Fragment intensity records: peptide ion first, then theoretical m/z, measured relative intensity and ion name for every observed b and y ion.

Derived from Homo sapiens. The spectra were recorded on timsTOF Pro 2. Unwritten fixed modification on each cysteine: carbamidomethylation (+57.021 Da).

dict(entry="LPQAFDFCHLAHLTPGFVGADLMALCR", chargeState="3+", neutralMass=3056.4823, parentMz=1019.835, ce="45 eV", ions={410.240: (49, "b4"), 519.271: (67, "y4"), 557.308: (42, "b5"), 558.750: (63, "b9++"), 650.311: (22, "y5"), 672.335: (54, "b6"), 703.850: (70, "y13++"), 719.340: (79, "b12++"), 754.373: (62, "y14++"), 763.395: (57, "y6"), 775.882: (53, "b13++"), 826.406: (100, "b14++"), 879.445: (52, "y16++"), 914.964: (51, "y17++"), 949.459: (32, "y8"), 1006.481: (35, "y9"), 1026.512: (54, "b18++"), 1251.098: (76, "y22++"), 1406.692: (46, "y13"), 1507.740: (35, "y14")})

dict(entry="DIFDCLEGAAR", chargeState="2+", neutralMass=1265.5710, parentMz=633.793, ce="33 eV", ions={229.118: (19, "b2"), 374.215: (23, "y4"), 491.214: (5, "b4"), 503.257: (50, "y5"), 616.341: (65, "y6"), 651.244: (23, "b5"), 764.328: (14, "b6"), 776.372: (46, "y7"), 891.399: (100, "y8"), 893.371: (12, "b7"), 1038.467: (63, "y9")})

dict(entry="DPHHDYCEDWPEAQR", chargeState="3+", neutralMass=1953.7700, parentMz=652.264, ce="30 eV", ions={300.659: (59, "y5++"), 374.215: (22, "y3"), 393.698: (55, "y6++"), 463.167: (40, "b7++"), 503.257: (34, "y4"), 527.688: (38, "b8++"), 585.201: (100, "b9++"), 600.310: (72, "y5"), 602.232: (16, "b5"), 678.241: (37, "b10++"), 765.295: (37, "b6"), 786.389: (35, "y6"), 871.852: (31, "y13++"), 901.416: (28, "y7"), 1030.459: (21, "y8"), 1054.368: (25, "b8"), 1169.395: (12, "b9"), 1355.475: (15, "b10")})

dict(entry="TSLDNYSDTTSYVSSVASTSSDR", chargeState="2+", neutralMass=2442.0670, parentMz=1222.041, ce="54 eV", ions={377.178: (65, "y3"), 417.198: (50, "b4"), 464.210: (23, "y4"), 531.241: (33, "b5"), 565.258: (22, "y5"), 652.290: (73, "y6"), 694.304: (36, "b6"), 723.327: (66, "y7"), 781.336: (11, "b7"), 822.395: (81, "y8"), 909.427: (48, "y9"), 996.459: (100, "y10"), 997.411: (44, "b9"), 1095.528: (39, "y11"), 1098.459: (26, "b10"), 1258.591: (42, "y12"), 1345.623: (17, "y13"), 1348.554: (29, "b12"), 1447.622: (69, "b13"), 1547.718: (44, "y15")})

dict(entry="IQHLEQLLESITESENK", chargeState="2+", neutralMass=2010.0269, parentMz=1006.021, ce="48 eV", ions={261.156: (97, "y2"), 379.209: (100, "b3"), 477.230: (28, "y4"), 492.293: (72, "b4"), 606.273: (28, "y5"), 621.336: (39, "b5"), 707.321: (31, "y6"), 749.394: (47, "b6"), 820.405: (15, "y7"), 862.478: (17, "b7"), 907.437: (24, "y8"), 975.562: (40, "b8"), 1036.479: (14, "y9"), 1104.605: (36, "b9"), 1149.563: (39, "y10"), 1390.706: (20, "y12")})

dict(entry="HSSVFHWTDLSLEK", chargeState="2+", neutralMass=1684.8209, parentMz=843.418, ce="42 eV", ions={411.199: (78, "b4"), 476.271: (58, "y4"), 558.267: (51, "b5"), 589.356: (63, "y5"), 695.326: (69, "b6"), 805.430: (71, "y7"), 881.405: (71, "b7"), 991.509: (61, "y8"), 1128.568: (58, "y9"), 1461.737: (100, "y12")})

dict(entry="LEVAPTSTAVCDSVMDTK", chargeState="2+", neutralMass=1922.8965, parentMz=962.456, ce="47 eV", ions={248.160: (81, "y2"), 342.202: (35, "b3"), 413.239: (100, "b4"), 494.228: (80, "y4"), 510.292: (37, "b5"), 698.372: (41, "b7"), 795.355: (43, "y7"), 870.457: (65, "b9"), 955.386: (27, "y8"), 969.525: (52, "b10"), 1054.454: (20, "y9"), 1125.491: (45, "y10"), 1226.539: (44, "y11"), 1511.672: (84, "y14")})